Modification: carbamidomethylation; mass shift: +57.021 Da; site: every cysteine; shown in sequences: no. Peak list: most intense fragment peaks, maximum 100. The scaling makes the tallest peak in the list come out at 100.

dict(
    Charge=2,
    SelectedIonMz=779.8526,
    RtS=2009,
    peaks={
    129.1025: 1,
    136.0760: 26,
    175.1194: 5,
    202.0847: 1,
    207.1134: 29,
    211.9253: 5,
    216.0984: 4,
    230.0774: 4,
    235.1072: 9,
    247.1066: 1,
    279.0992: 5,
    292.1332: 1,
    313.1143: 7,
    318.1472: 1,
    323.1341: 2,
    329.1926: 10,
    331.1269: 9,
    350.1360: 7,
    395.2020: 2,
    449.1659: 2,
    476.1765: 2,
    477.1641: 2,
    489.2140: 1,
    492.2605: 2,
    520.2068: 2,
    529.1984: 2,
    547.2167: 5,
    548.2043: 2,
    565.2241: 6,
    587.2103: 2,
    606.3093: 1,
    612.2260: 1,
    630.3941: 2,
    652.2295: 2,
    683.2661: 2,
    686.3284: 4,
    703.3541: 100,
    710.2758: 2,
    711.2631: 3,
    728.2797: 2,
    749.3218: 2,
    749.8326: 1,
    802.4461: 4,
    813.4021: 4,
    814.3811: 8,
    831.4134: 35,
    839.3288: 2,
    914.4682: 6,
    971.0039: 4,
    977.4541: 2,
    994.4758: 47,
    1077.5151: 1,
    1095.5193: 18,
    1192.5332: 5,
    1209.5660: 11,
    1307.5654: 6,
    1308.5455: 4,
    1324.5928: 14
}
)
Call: AYDNTYQPNYGPR [0.99]
PTMs: none; Formula: C69H95N19O23; Theoretical neutral mass: 1557.6848 Da; Precursor mass error: +3.7 ppm; Backbone bonds with an ion: 10 of 12; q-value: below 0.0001; From protein: Lectin-like protein BA14k (BruAb1_0183, Q57FJ0); Order not fixed by the main ion series: A1-Y2, G11-P12
What each peak is: 136.08 Y immonium, 175.12 y1, 202.08 int DN-CO, 207.11 a2, 216.10 int NT, 230.08 int DN, 235.11 b2, 279.10 int YD, 313.11 int DNT-H2O, 318.15 int YGP, 329.19 y3, 331.13 int DNT, 350.14 b3, 492.26 y4, 547.22 b5-H2O, 548.20 b5-NH3, 565.22 b5, 606.31 y5, 686.33 y6-NH3, 703.35 y6, 710.28 b6-H2O, 711.26 b6-NH3, 728.28 b6, 814.38 y7-NH3, 831.41 y7, 839.33 b7-NH3, 977.45 y8-NH3, 994.48 y8, 1077.52 y9-H2O, 1095.52 y9, 1192.53 y10-NH3, 1209.57 y10, 1307.57 y11-NH3, 1324.59 y11

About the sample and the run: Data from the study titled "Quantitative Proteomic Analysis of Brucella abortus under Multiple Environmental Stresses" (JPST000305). Organism: Brucella abortus. Digest: trypsin. Acquisition was done on Q Exactive.